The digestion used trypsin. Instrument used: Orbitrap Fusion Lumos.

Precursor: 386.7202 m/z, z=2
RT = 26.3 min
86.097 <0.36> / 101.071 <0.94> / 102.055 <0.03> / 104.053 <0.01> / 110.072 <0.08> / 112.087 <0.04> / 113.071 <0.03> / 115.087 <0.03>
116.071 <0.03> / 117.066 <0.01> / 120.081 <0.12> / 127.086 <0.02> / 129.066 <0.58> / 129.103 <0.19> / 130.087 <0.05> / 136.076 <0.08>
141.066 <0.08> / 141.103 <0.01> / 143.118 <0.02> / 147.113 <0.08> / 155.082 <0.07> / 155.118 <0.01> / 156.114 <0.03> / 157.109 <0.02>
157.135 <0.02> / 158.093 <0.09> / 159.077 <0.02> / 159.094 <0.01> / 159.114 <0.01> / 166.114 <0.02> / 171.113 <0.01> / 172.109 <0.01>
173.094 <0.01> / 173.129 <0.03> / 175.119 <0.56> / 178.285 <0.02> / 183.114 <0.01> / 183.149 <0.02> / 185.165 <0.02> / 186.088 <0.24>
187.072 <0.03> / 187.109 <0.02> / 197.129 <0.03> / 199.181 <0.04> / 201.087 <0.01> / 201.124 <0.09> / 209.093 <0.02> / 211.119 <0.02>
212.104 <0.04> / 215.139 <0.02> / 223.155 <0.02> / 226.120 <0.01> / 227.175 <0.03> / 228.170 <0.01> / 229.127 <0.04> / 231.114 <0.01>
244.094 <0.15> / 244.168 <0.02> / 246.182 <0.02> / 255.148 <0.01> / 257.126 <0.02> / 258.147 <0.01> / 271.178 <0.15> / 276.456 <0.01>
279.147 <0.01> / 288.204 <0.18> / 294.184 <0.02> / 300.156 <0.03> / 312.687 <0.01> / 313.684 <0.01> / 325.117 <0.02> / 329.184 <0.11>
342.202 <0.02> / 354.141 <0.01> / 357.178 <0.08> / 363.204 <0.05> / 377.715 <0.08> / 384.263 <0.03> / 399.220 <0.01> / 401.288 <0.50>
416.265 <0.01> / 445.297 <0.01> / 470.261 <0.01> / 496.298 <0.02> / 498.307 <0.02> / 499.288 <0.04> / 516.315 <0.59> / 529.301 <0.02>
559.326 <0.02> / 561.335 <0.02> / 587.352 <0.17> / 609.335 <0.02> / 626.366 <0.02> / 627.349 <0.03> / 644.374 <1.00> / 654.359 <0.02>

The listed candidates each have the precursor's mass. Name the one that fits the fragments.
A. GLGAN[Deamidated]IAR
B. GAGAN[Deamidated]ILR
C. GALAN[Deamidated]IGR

GAGAN[Deamidated]ILR, option B. The b and y ion matches total 2 for A, 10 for B and 3 for C.

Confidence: 0.99
Peak annotations: 86.097 is imm. L/I; 101.071 is a2; 112.087 is imm. R-NH3; 129.066 is b2; 157.109 is y1-H2O; 158.093 is a3; 159.077 is int(AN[Deamidated]-CO); 159.094 is a3+i; 175.119 is y1; 186.088 is b3; 187.072 is int(AN[Deamidated]); 199.181 is int(IL-CO); 227.175 is int(IL); 244.094 is int(GAN[Deamidated]); 257.126 is b4; 271.178 is y2-NH3; 288.204 is y2; 294.184 is y5(2+); 300.156 is int(AN[Deamidated]I); 342.202 is int(N[Deamidated]IL); 354.141 is b5-H2O; 357.178 is int(GAN[Deamidated]I); 377.715 is parent-H2O(2+); 384.263 is y3-NH3; 401.288 is y3; 498.307 is y4-H2O; 499.288 is y4-NH3; 516.315 is y4; 587.352 is y5; 627.349 is y6-NH3; 644.374 is y6